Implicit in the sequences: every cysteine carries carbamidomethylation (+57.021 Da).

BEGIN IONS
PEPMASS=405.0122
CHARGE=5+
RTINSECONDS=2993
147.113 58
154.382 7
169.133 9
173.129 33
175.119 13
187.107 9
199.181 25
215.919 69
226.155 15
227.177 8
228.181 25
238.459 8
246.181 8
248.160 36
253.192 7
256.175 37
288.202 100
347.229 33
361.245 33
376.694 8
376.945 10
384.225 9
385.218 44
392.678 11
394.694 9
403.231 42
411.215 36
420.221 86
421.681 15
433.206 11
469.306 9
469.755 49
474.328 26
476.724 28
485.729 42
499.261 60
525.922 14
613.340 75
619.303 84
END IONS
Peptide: RVENPKDVLSVGQDVTVK plus a calcium ion in place of two protons (+37.947 Da), site not determined
Reliability: fairly high
Taxon: Streptococcus mutans
What each peak is: y1 147.113, y2 246.181, y3 347.229, y7^2+ 392.678, y9^2+ 485.729, b2 256.175, b3 385.218, b4 499.261, b7^2+ 420.221, b8^2+ 469.755, b14^3+ 525.922, y8-18^2+ 433.206, y9-18^2+ 476.724, b7-18^2+ 411.215, a2 228.181, internal SV 187.107, internal PK 226.155

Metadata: Origin (species): Streptococcus mutans serotype C. Conditions of this sample: material: cytoplasmic membrane; medium: Terleckyj defined medium; genotype: srtA deletion. Proteins were proteolysed with trypsin. Instrument of acquisition: Q Exactive HF.